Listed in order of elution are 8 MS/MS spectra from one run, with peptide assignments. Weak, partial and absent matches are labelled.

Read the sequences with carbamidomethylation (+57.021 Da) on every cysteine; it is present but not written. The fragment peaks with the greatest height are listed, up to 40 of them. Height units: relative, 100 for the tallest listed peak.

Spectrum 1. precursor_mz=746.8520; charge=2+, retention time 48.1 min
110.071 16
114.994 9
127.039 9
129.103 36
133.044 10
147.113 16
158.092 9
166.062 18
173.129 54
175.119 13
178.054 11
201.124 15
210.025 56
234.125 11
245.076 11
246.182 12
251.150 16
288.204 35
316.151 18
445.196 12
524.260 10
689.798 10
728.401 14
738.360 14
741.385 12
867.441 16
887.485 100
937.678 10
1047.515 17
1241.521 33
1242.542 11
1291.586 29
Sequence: SLDECPSAEEKVK selected as M+1 - 0.99
Calculated mass: 1490.6923 Da; Protein's organism: Drosophila melanogaster; Order not shown by the fragments: S1-L2, P6-K11
Interpreted peaks:
110.071 16 unknown
114.994 9 unknown
127.039 9 unknown
129.103 36 y1-H2O
133.044 10 imm(C(cam))
147.113 16 y1
158.092 9 unknown
166.062 18 unknown
173.129 54 a2
175.119 13 unknown
178.054 11 unknown
201.124 15 b2
210.025 56 unknown
234.125 11 unknown
245.076 11 internal DE
246.182 12 y2
251.150 16 unknown
288.204 35 unknown
316.151 18 b3
445.196 12 b4
524.260 10 y9^2
689.798 10 unknown
728.401 14 unknown
738.360 14 unknown
741.385 12 unknown
867.441 16 unknown
887.485 100 y8
937.678 10 unknown
1047.515 17 y9
1241.521 33 unknown
1242.542 11 unknown
1291.586 29 y11

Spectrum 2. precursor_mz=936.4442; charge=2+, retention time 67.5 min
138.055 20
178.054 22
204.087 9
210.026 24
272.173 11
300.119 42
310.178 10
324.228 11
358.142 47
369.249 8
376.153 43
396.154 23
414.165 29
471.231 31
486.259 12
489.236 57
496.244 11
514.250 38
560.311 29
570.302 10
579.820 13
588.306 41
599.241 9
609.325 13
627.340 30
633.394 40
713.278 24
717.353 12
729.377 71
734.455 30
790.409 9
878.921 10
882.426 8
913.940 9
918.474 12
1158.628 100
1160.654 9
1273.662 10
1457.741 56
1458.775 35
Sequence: GGPSDPSDPSSTIICKPR selected as M+1 - 0.75
Interpreted peaks:
138.055 20 unknown
178.054 22 unknown
204.087 9 unknown
210.026 24 unknown
272.173 11 y2
300.119 42 internal PSD
310.178 10 unknown
324.228 11 unknown
358.142 47 unknown
369.249 8 unknown
376.153 43 unknown
396.154 23 b5-H2O
414.165 29 b5
471.231 31 unknown
486.259 12 internal PSSTI
489.236 57 unknown
496.244 11 unknown
514.250 38 unknown
560.311 29 unknown
570.302 10 unknown
579.820 13 y10^2
588.306 41 unknown
599.241 9 unknown
609.325 13 unknown
627.340 30 unknown
633.394 40 unknown
713.278 24 b8
717.353 12 unknown
729.377 71 y13^2
734.455 30 unknown
790.409 9 unknown
878.921 10 y16^2
882.426 8 unknown
913.940 9 unknown
918.474 12 unknown
1158.628 100 y10
1160.654 9 unknown
1273.662 10 y11
1457.741 56 y13
1458.775 35 unknown

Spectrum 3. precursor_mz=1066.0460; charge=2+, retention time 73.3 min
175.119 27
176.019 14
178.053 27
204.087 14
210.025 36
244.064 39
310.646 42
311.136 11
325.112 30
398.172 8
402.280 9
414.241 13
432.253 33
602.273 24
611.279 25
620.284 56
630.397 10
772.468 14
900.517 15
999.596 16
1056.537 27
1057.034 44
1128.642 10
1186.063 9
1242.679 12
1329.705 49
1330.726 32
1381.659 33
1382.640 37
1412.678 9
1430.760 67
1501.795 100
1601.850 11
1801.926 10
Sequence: EAQSNVATSNEVQAAEVVKR selected as M+1 - 0.99
Calculated mass: 2129.0713 Da; Protein's organism: Drosophila melanogaster; Order not shown by the fragments: E1-Q3, S4-V6, E16-V17, V18-K19
Interpreted peaks:
175.119 27 y1
176.019 14 unknown
178.053 27 unknown
204.087 14 unknown
210.025 36 unknown
244.064 39 unknown
310.646 42 unknown
311.136 11 b3-H2O
325.112 30 unknown
398.172 8 b4-H2O
402.280 9 y3
414.241 13 unknown
432.253 33 unknown
602.273 24 unknown
611.279 25 b6-H2O
620.284 56 unknown
630.397 10 y5
772.468 14 y7
900.517 15 y8
999.596 16 y9
1056.537 27 p-H2O^2
1057.034 44 p-NH3^2
1128.642 10 y10
1186.063 9 unknown
1242.679 12 y11
1329.705 49 y12
1330.726 32 unknown
1381.659 33 unknown
1382.640 37 unknown
1412.678 9 unknown
1430.760 67 y13
1501.795 100 y14
1601.850 11 unknown
1801.926 10 y17

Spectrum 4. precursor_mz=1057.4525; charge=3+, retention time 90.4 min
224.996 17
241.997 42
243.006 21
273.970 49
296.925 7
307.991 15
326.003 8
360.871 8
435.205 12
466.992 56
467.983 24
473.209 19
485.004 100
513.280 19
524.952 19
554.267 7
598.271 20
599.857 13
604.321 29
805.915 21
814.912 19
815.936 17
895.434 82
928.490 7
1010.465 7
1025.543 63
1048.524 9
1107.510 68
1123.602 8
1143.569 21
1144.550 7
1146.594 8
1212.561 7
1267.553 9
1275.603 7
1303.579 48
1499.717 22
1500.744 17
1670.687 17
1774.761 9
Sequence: VYGQRPPESECPVCDQCPDPSLYQCK selected as M+1 - 0.90
Calculated mass: 3168.3409 Da; Order not shown by the fragments: V1-R5, P6-E10, P12-V13, C14-D15, P20-L22, Q24-K26
Interpreted peaks:
224.996 17 unknown
241.997 42 unknown
243.006 21 unknown
273.970 49 unknown
296.925 7 unknown
307.991 15 unknown
326.003 8 unknown
360.871 8 unknown
435.205 12 y3
466.992 56 unknown
467.983 24 unknown
473.209 19 unknown
485.004 100 unknown
513.280 19 unknown
524.952 19 unknown
554.267 7 y9^2
598.271 20 y4
599.857 13 unknown
604.321 29 b5
805.915 21 unknown
814.912 19 unknown
815.936 17 unknown
895.434 82 y7
928.490 7 unknown
1010.465 7 y8
1025.543 63 unknown
1048.524 9 unknown
1107.510 68 y9
1123.602 8 unknown
1143.569 21 b10
1144.550 7 unknown
1146.594 8 unknown
1212.561 7 unknown
1267.553 9 y10
1275.603 7 unknown
1303.579 48 b11
1499.717 22 b13
1500.744 17 unknown
1670.687 17 y13
1774.761 9 b15

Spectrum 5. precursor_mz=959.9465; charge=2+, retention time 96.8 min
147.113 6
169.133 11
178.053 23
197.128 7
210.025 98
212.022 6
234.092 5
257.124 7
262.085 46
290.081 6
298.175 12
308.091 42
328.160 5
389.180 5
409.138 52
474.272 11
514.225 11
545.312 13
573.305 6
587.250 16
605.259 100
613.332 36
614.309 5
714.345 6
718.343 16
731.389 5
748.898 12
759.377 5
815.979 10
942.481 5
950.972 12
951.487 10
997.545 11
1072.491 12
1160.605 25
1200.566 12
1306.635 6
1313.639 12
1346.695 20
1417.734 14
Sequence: NAAAADVTTQEQLPVTCE selected as M+1 - 0.99
Calculated mass: 1916.8786 Da; Protein's organism: Drosophila melanogaster; Order not shown by the fragments: N1-A3, A5-D6, V7-T8, T9-E11, P14-V15, C17-E18
Interpreted peaks:
147.113 6 unknown
169.133 11 internal PV-CO
178.053 23 unknown
197.128 7 internal PV
210.025 98 unknown
212.022 6 unknown
234.092 5 internal TC-CO
257.124 7 b3
262.085 46 internal TC
290.081 6 y2-H2O
298.175 12 internal PVT
308.091 42 y2
328.160 5 b4
389.180 5 unknown
409.138 52 y3
474.272 11 unknown
514.225 11 b6
545.312 13 unknown
573.305 6 unknown
587.250 16 y5-H2O
605.259 100 y5
613.332 36 unknown
614.309 5 unknown
714.345 6 b8
718.343 16 y6
731.389 5 unknown
748.898 12 unknown
759.377 5 unknown
815.979 10 unknown
942.481 5 unknown
950.972 12 unknown
951.487 10 unknown
997.545 11 unknown
1072.491 12 b11
1160.605 25 unknown
1200.566 12 unknown
1306.635 6 unknown
1313.639 12 b13
1346.695 20 unknown
1417.734 14 unknown

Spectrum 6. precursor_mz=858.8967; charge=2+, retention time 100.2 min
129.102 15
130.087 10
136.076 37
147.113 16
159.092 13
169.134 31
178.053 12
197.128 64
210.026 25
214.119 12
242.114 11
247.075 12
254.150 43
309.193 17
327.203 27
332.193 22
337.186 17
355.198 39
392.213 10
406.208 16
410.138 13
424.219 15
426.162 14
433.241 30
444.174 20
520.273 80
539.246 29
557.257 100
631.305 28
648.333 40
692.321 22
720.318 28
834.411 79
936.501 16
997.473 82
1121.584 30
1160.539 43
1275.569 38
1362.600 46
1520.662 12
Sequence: [Delta:H(2)C(2)]-LGGTSDYYWQSTGQK - 0.90
Calculated mass: 1715.7791 Da; Order not shown by the fragments: L1-G2, G13-Q14
Interpreted peaks:
129.102 15 y1-H2O
130.087 10 y1-NH3
136.076 37 imm(Y)
147.113 16 y1
159.092 13 imm(W)
169.134 31 a2
178.053 12 unknown
197.128 64 b2
210.026 25 unknown
214.119 12 unknown
242.114 11 unknown
247.075 12 unknown
254.150 43 b3
309.193 17 unknown
327.203 27 a4
332.193 22 y3
337.186 17 b4-H2O
355.198 39 b4
392.213 10 unknown
406.208 16 unknown
410.138 13 unknown
424.219 15 b5-H2O
426.162 14 unknown
433.241 30 y4
444.174 20 unknown
520.273 80 y5
539.246 29 b6-H2O
557.257 100 b6
631.305 28 y6-NH3
648.333 40 y6
692.321 22 unknown
720.318 28 b7
834.411 79 y7
936.501 16 unknown
997.473 82 y8
1121.584 30 unknown
1160.539 43 y9
1275.569 38 y10
1362.600 46 y11
1520.662 12 y13

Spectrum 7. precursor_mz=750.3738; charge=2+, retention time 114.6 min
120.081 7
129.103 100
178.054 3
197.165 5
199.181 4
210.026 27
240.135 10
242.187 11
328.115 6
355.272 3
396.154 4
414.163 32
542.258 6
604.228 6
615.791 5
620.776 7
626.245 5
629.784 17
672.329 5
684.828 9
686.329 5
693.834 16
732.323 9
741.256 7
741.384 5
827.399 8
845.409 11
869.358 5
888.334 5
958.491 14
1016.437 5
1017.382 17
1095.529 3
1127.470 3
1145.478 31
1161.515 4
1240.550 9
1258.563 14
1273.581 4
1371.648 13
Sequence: unidentified

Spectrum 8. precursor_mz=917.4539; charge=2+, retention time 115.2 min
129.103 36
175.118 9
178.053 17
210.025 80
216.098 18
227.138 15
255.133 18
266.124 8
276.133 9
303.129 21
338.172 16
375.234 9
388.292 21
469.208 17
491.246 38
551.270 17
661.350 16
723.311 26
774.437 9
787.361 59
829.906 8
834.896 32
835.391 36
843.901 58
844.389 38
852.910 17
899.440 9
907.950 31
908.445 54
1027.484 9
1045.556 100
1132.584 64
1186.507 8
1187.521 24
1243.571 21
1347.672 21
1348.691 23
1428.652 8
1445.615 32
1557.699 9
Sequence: HQREPTFMSESDKLK selected as M+1 - 0.99
Calculated mass: 1831.8887 Da; Protein's organism: Drosophila melanogaster; Order not shown by the fragments: H1-Q2, R3-E4, P5-M8, S9-E10, S11-D12
Interpreted peaks:
129.103 36 y1-H2O
175.118 9 unknown
178.053 17 unknown
210.025 80 unknown
216.098 18 unknown
227.138 15 unknown
255.133 18 unknown
266.124 8 b2
276.133 9 unknown
303.129 21 unknown
338.172 16 unknown
375.234 9 unknown
388.292 21 y3
469.208 17 unknown
491.246 38 unknown
551.270 17 b4
661.350 16 unknown
723.311 26 b12^2
774.437 9 unknown
787.361 59 b13^2
829.906 8 unknown
834.896 32 b14-H2O^2
835.391 36 b14-NH3^2
843.901 58 b14^2
844.389 38 unknown
852.910 17 unknown
899.440 9 unknown
907.950 31 p-H2O^2
908.445 54 p-NH3^2
1027.484 9 b8
1045.556 100 unknown
1132.584 64 unknown
1186.507 8 unknown
1187.521 24 unknown
1243.571 21 b10
1347.672 21 unknown
1348.691 23 unknown
1428.652 8 unknown
1445.615 32 b12
1557.699 9 unknown

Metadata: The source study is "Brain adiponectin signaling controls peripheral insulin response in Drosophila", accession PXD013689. Sample source (organism): Drosophila melanogaster. Recorded for this sample: material: whole larvae lysate; extract: anti-Myc immunoprecipitation. Enzyme: trypsin. MS used: Q Exactive.